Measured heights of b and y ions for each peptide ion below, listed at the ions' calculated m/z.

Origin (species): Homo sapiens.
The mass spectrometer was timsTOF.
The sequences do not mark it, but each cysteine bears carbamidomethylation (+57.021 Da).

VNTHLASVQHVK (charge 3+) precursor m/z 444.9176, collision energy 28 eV
246.181 (I=0.63) = y2
383.240 (I=0.73) = y3
452.225 (I=0.97) = b4
509.793 (I=0.58) = y9 2+
511.299 (I=0.49) = y4
560.317 (I=1.00) = y10 2+
565.309 (I=0.44) = b5
610.367 (I=0.72) = y5
617.339 (I=0.82) = y11 2+
636.346 (I=0.57) = b6
697.399 (I=0.53) = y6
723.378 (I=0.41) = b7
768.436 (I=0.55) = y7
881.520 (I=0.39) = y8
1018.579 (I=0.80) = y9

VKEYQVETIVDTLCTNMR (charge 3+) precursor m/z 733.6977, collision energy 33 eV
306.159 (I=0.52) = y2
521.250 (I=0.33) = y4
595.327 (I=0.28) = b10 2+
648.335 (I=0.30) = b5
681.281 (I=1.00) = y5
747.404 (I=0.29) = b6
794.365 (I=0.37) = y6
876.446 (I=0.46) = b7
895.412 (I=0.31) = y7
977.494 (I=0.18) = b8
1010.439 (I=0.35) = y8
1090.578 (I=0.43) = b9
1109.508 (I=0.20) = y9
1189.646 (I=0.06) = b10

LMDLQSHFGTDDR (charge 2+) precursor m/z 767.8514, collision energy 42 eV
290.146 (I=1.00) = y2
360.159 (I=0.78) = b3
405.173 (I=0.08) = y3
473.243 (I=0.35) = b4
506.221 (I=0.94) = y4
563.242 (I=0.59) = y5
601.301 (I=0.30) = b5
688.333 (I=0.53) = b6
710.310 (I=0.40) = y6
825.392 (I=0.34) = b7
847.369 (I=0.42) = y7
934.401 (I=0.55) = y8
972.461 (I=0.72) = b8
1062.460 (I=0.26) = y9
1175.544 (I=0.18) = y10

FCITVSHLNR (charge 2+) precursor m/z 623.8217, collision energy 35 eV
308.106 (I=0.55) = b2
402.246 (I=0.58) = y3
421.190 (I=0.29) = b3
522.238 (I=0.50) = b4
539.305 (I=0.86) = y4
621.307 (I=0.12) = b5
626.337 (I=1.00) = y5
725.405 (I=0.69) = y6
826.453 (I=0.47) = y7
939.537 (I=0.40) = y8
1099.568 (I=0.50) = y9